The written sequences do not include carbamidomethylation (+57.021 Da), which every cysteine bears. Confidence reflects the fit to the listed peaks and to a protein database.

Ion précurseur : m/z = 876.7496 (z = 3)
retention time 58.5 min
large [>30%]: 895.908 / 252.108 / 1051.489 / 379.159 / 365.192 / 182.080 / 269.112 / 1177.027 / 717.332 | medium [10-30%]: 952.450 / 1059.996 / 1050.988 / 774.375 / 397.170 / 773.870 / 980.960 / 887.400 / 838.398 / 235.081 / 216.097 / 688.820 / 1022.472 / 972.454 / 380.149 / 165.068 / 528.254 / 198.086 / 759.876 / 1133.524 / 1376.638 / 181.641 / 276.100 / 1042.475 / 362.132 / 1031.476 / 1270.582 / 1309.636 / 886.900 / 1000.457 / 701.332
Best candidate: NHLYSTFHTFQGIEDLGTGIQSY
Assignment confidence: confident
Could also be: none
Mods: none
Formula: C119H170N30O38
Monoisotopic mass: 2627.2292 Da
Precursor mass error: -0.9 ppm
Explained intensity: 84%
Source protein: Probable circularly permuted 1,3-beta-glucanase YJL171C (TOH1, P46992)
Taxon: Saccharomyces cerevisiae
Termini: one end was not made by the enzyme
Matched peaks:
y1 182.080
y2 269.112
y3 397.170
y19 2+ 1050.988
b2 252.108
b3 365.192
b4 528.254
b8 1000.457
b11 1376.638
b11 2+ 688.820
b12 2+ 717.332
b13 2+ 773.870
b14 2+ 838.398
b15 2+ 895.908
b16 2+ 952.450
b17 2+ 980.960
b18 2+ 1031.476
b19 2+ 1059.996
y3-H2O 379.159
y3-NH3 380.149
y19-NH3 2+ 1042.475
b2-NH3 235.081
b15-H2O 2+ 886.900
b15-NH3 2+ 887.400
b17-NH3 2+ 972.454
b18-H2O 2+ 1022.472
b19-NH3 2+ 1051.489
int QS-H2O 198.086
int QS 216.097
b13 2+ 13C 774.375

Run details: The origin of the sample is Saccharomyces cerevisiae. Experimental condition: strain: BY4741; material: isolated vacuoles; genotype: vps35 deletion; time: stationary phase. Protein digestion was performed with trypsin. The peptide ions were fragmented by HCD; the mass spectrometer was Orbitrap Eclipse.